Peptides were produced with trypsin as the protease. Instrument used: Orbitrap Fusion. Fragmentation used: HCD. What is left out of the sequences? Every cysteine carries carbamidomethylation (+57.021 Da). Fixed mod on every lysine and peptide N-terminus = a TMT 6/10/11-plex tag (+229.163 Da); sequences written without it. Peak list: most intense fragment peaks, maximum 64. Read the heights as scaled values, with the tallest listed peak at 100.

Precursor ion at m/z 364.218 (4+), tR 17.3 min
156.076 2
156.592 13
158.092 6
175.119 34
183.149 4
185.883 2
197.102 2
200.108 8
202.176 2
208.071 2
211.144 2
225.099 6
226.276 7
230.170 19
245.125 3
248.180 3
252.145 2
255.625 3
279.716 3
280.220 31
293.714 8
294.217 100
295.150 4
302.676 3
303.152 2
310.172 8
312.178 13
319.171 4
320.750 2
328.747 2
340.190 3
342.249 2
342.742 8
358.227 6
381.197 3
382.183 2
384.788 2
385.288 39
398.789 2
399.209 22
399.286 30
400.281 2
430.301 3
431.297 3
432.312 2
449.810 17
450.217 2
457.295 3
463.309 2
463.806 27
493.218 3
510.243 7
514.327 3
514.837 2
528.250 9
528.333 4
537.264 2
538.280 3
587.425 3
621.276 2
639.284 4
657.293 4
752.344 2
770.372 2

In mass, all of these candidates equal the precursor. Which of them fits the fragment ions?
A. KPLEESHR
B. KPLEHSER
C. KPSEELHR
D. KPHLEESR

A.

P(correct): 99%
What each peak is: 175.119 y1 | 312.178 y2 | 156.592 y2^2 | 399.209 y3 | 200.108 y3^2 | 528.250 y4 | 657.293 y5 | 770.372 y6 | 587.425 b1 | 294.217 b1^2 | 342.742 b2^2 | 399.286 b3^2 | 463.806 b4^2 | 528.333 b5^2 | 158.092 y1-NH3 | 295.150 y2-NH3 | 381.197 y3-H2O | 382.183 y3-NH3 | 510.243 y4-H2O | 255.625 y4-H2O^2 | 639.284 y5-H2O | 183.149 int(PL-CO) | 197.102 int(SH-CO) | 211.144 int(PL) | 225.099 int(SH) | 230.170 intact tag